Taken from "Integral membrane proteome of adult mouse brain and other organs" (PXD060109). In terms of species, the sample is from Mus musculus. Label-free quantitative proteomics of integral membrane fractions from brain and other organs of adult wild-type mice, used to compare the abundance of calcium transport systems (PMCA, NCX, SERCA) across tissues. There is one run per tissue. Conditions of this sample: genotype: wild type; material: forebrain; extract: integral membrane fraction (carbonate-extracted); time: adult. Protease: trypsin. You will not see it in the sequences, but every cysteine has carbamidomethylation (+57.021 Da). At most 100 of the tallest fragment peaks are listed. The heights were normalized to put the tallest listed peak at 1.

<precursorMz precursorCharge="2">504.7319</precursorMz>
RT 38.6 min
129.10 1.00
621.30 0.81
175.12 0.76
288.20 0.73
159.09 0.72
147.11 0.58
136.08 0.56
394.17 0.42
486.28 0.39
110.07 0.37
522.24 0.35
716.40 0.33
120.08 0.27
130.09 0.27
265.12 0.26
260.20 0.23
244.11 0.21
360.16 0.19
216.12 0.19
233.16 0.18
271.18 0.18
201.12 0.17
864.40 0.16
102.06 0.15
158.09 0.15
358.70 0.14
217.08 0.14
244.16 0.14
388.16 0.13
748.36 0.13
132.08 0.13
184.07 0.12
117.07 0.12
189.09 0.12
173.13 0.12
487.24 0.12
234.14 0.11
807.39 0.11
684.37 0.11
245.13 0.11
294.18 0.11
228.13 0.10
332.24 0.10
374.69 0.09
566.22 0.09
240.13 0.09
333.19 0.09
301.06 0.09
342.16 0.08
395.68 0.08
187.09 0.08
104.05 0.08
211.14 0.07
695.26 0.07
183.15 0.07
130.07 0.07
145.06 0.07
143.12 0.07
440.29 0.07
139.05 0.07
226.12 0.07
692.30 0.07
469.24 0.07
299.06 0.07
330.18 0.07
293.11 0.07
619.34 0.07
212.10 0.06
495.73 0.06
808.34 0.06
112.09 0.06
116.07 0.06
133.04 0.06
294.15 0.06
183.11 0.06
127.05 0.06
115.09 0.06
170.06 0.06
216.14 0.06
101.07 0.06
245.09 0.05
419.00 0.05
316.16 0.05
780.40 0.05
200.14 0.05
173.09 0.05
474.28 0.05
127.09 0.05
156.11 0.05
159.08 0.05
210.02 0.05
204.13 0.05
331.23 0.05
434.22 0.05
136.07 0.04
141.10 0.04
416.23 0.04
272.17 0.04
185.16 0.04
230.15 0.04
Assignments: 147.11: y1, 234.14: y2, 394.17: y3, 522.24: y4, 621.30: y5, 807.39: y6, 864.40: y7, 145.06: b2, 388.16: b4, 487.24: b5, 129.10: y1-H2O, 130.09: y1-NH3, 216.14: y2-H2O, 395.68: y6-NH3^2, 127.05: b2-H2O, 184.07: b3-H2O, 117.07: a2, 360.16: a4, 495.73: precursor-H2O^2, 101.07: immonium Q, 133.04: immonium C(cam), 159.09: immonium W
Rank 1: GSGWVQCSK 99%
Modified residues: only the fixed ones | Mass error: -0.2 ppm | Explained intensity: 37% | Cleavages seen: 7 of 8 | From protein: Disintegrin and metalloproteinase domain-containing protein 11 (Adam11, Q9R1V4) | Organism: Mus musculus | Measured neutral mass: 1007.449 Da | Residues the ladder does not order: G1-S2